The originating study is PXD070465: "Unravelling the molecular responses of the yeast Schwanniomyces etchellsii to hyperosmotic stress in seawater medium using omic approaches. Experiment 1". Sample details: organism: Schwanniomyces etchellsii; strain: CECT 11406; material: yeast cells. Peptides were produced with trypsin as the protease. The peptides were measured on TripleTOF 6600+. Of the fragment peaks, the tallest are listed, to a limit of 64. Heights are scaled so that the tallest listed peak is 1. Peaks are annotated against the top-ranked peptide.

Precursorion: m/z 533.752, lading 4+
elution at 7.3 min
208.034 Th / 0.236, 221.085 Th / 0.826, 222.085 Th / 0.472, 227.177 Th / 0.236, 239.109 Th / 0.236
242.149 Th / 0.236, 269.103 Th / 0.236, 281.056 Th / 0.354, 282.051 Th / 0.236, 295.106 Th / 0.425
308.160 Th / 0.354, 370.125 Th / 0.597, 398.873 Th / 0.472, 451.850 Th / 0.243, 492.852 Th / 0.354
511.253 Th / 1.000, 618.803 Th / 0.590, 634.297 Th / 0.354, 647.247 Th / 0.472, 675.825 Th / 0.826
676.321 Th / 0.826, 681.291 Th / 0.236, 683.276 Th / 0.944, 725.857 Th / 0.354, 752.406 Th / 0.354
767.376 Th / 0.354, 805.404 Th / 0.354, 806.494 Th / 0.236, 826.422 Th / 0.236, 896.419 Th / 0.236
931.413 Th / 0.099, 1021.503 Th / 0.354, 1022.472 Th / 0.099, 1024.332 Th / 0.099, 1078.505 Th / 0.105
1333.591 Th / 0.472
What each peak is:
  752.406 y6+
  1021.503 y9+
  511.253 y9++
  618.803 y11++
  675.825 y12++
  269.103 b2+
  683.276 b6+
  1333.591 y12-NH3+
  767.376 y14-NH3++
  676.321 y12++ M+1
Putative IDs:
- MHDPTTVNSQGPDKGTQYR	0.90
Modified residues: none
Calculated monoisotopic mass: 2130.9753 Da
Backbone bonds with an ion: 6 of 18
Residues the ladder does not order: M1-H2, D3-T6, S9-Q10, G11-D13, K14-R19